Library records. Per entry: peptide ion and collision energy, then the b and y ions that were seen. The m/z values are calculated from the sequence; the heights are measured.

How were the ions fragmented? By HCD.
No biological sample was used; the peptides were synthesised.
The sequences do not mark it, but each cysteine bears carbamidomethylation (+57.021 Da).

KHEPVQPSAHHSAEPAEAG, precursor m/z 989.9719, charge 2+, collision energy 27
<peaks>
266.161 [22.89] <b_2>
395.204 [62.01] <b_3>
444.209 [79.59] <y_5>
573.251 [7.21] <y_6>
591.325 [12.33] <b_5>
624.815 [3.89] <b_11 2+>
644.289 [3.13] <y_7>
668.331 [4.13] <b_12 2+>
703.850 [5.03] <b_13 2+>
719.383 [38.35] <b_6>
731.321 [6.18] <y_8>
768.371 [73.24] <b_14 2+>
792.874 [11.06] <y_16 2+>
816.898 [10.76] <b_15 2+>
852.416 [34.11] <b_16 2+>
857.395 [19.57] <y_17 2+>
868.380 [20.79] <y_9>
916.937 [100.00] <b_17 2+>
925.924 [87.99] <y_18 2+>
952.456 [82.23] <b_18 2+>
974.505 [7.39] <b_9>
1005.438 [7.86] <y_10>
1111.564 [15.58] <b_10>
1248.623 [13.11] <b_11>
1260.560 [36.47] <y_13>
1406.692 [4.87] <b_13>
1535.735 [11.76] <b_14>
1584.740 [12.81] <y_16>
</peaks>

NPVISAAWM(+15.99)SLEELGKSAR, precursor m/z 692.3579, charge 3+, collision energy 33
<peaks>
175.119 [67.53] <y_1>
212.103 [73.58] <b_2>
311.171 [87.50] <b_3>
333.188 [22.56] <y_3>
518.305 [60.94] <y_5>
618.816 [34.42] <y_11 2+>
631.389 [32.81] <y_6>
711.856 [59.18] <y_12 2+>
747.375 [32.52] <y_13 2+>
760.431 [63.57] <y_7>
782.893 [48.07] <y_14 2+>
826.409 [56.15] <y_15 2+>
882.951 [51.90] <y_16 2+>
889.474 [83.69] <y_8>
932.485 [19.29] <y_17 2+>
1002.558 [39.09] <y_9>
1089.590 [100.00] <y_10>
1422.705 [19.43] <y_12>
</peaks>

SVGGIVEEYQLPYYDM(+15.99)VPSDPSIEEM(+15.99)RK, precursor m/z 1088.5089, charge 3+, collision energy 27
<peaks>
187.108 [19.56] <b_2>
244.129 [7.15] <b_3>
301.151 [44.56] <b_4>
414.235 [34.28] <b_5>
450.249 [4.12] <y_3>
503.255 [43.26] <y_8 2+>
513.303 [11.02] <b_6>
579.292 [7.89] <y_4>
642.346 [6.96] <b_7>
652.811 [69.14] <y_11 2+>
702.345 [4.50] <y_12 2+>
708.334 [12.67] <y_5>
771.388 [8.40] <b_8>
821.419 [3.73] <y_6>
833.377 [6.42] <y_14 2+>
914.908 [6.23] <y_15 2+>
996.440 [4.67] <y_16 2+>
1005.503 [100.00] <y_8>
1044.966 [61.38] <y_17 2+>
1062.510 [12.03] <b_10>
1101.508 [23.08] <y_18 2+>
1165.538 [8.39] <y_19 2+>
1175.594 [14.78] <b_11>
1247.069 [14.06] <y_20 2+>
1304.615 [53.12] <y_11>
1311.591 [12.62] <y_21 2+>
1376.112 [15.45] <y_22 2+>
1425.646 [20.57] <y_23 2+>
1550.719 [4.97] <y_13>
</peaks>

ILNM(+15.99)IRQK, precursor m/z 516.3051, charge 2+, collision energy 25
<peaks>
147.113 [9.49] <y_1>
227.175 [46.92] <b_2>
275.171 [6.20] <y_2>
341.218 [10.88] <b_3>
346.200 [1.67] <y_5 2+>
403.221 [87.74] <y_6 2+>
431.272 [22.08] <y_3>
443.252 [5.89] <b_7 2+>
459.763 [87.89] <y_7 2+>
488.254 [10.80] <b_4>
544.357 [17.72] <y_4>
601.338 [3.62] <b_5>
691.392 [15.98] <y_5>
757.439 [8.79] <b_6>
805.435 [100.00] <y_6>
885.497 [10.50] <b_7>
918.519 [12.48] <y_7>
</peaks>

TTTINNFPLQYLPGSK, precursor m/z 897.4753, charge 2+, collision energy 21
<peaks>
147.113 [2.97] <y_1>
304.150 [5.04] <b_3>
388.219 [100.00] <y_4>
417.234 [4.74] <b_4>
501.303 [15.81] <y_5>
645.320 [6.92] <b_6>
664.366 [8.15] <y_6>
792.389 [15.16] <b_7>
796.428 [8.13] <y_14 2+>
1002.562 [65.48] <y_9>
1149.630 [20.68] <y_10>
1263.673 [11.74] <y_11>
1377.716 [28.12] <y_12>
1406.731 [19.58] <b_12>
</peaks>

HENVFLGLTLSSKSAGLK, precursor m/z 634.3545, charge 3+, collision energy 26
<peaks>
147.113 [60.16] <y_1>
267.109 [19.79] <b_2>
370.690 [9.52] <b_6 2+>
389.227 [12.98] <y_8 2+>
399.201 [14.49] <b_7 2+>
445.769 [12.67] <y_9 2+>
455.743 [10.99] <b_8 2+>
480.220 [33.37] <b_4>
496.293 [34.13] <y_10 2+>
506.267 [33.23] <b_9 2+>
581.346 [16.11] <y_12 2+>
606.325 [10.27] <b_11 2+>
627.289 [32.62] <b_5>
690.414 [18.70] <y_7>
711.422 [19.10] <y_14 2+>
740.373 [35.82] <b_6>
777.446 [100.00] <y_8>
797.394 [89.84] <b_7>
817.977 [65.43] <y_16 2+>
821.433 [11.63] <b_16 2+>
877.975 [18.12] <b_17 2+>
882.499 [56.69] <y_17 2+>
890.531 [47.68] <y_9>
910.478 [58.40] <b_8>
991.578 [46.00] <y_10>
1011.526 [13.13] <b_9>
</peaks>

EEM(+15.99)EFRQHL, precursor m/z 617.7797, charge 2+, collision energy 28
<peaks>
259.092 [14.98] <b_2>
269.161 [39.21] <y_2>
488.737 [60.84] <y_7 2+>
552.232 [100.00] <b_8 2+>
553.258 [28.54] <y_8 2+>
553.320 [22.34] <y_4>
700.389 [49.07] <y_5>
829.432 [44.65] <y_6>
838.340 [11.58] <b_6>
966.399 [56.35] <b_7>
976.467 [30.35] <y_7>
</peaks>

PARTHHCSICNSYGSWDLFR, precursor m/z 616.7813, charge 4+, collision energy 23
<peaks>
175.119 [3.99] <y_1>
322.187 [9.05] <y_2>
350.686 [2.56] <b_6 2+>
368.692 [10.95] <y_5 2+>
412.208 [8.44] <y_6 2+>
435.271 [12.28] <y_3>
440.719 [8.89] <y_7 2+>
445.533 [8.58] <b_11 3+>
474.544 [44.56] <b_12 3+>
522.251 [7.30] <y_8 2+>
530.759 [4.71] <b_9 2+>
547.905 [4.80] <b_14 3+>
550.298 [36.89] <y_4>
576.916 [2.99] <b_15 3+>
610.774 [12.82] <b_10 2+>
667.796 [33.52] <b_11 2+>
702.804 [53.96] <y_11 2+>
711.312 [64.11] <b_12 2+>
736.378 [29.66] <y_5>
792.843 [19.18] <b_13 2+>
821.354 [28.39] <b_14 2+>
823.410 [20.41] <y_6>
864.870 [16.96] <b_15 2+>
880.431 [100.00] <y_7>
1043.495 [16.14] <y_8>
</peaks>